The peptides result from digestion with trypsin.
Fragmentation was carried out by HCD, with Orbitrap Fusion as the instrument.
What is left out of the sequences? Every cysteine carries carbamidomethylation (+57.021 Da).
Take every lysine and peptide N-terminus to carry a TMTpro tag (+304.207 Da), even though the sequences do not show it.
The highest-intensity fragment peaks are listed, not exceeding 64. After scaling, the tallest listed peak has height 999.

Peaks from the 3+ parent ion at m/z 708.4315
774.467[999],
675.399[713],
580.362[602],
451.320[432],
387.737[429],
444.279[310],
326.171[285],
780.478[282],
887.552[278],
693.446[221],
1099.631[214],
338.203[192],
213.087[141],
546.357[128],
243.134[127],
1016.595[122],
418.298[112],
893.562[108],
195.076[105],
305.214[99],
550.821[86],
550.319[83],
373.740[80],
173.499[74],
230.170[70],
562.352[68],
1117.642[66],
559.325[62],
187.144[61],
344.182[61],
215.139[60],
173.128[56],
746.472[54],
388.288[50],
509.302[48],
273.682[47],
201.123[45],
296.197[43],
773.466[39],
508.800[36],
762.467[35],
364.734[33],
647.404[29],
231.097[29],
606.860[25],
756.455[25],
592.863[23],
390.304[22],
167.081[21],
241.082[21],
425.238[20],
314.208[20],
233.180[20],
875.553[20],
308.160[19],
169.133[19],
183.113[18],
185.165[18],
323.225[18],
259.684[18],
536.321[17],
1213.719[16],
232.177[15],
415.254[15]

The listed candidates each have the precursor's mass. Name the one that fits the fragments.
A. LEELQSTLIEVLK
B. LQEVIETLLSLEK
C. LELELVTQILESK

B, LQEVIETLLSLEK. How many b and y ions does each candidate match? 2 for A, 12 for B and 4 for C.

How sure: secure
Assigned peaks: 173.128 = int LS-CO; 183.113 = int LS-H2O; 187.144 = int TL-CO; 201.123 = int LS; 213.087 = int ET-H2O; 215.139 = int TL; 231.097 = int ET; 243.134 = int IE; 296.197 = int LLS-H2O; 305.214 = whole tag; 314.208 = int LLS; 326.171 = int IET-H2O; 344.182 = int IET; 390.304 = a1; 415.254 = int TLLS; 418.298 = b1; 451.320 = y1; 546.357 = b2; 562.352 = y2-H2O; 580.362 = y2; 647.404 = a3; 675.399 = b3; 693.446 = y3; 746.472 = a4; 756.455 = b4-H2O; 762.467 = y4-H2O; 774.467 = b4; 780.478 = y4; 875.553 = y5-H2O; 887.552 = b5; 893.562 = y5; 1016.595 = b6; 1099.631 = b7-H2O; 1117.642 = b7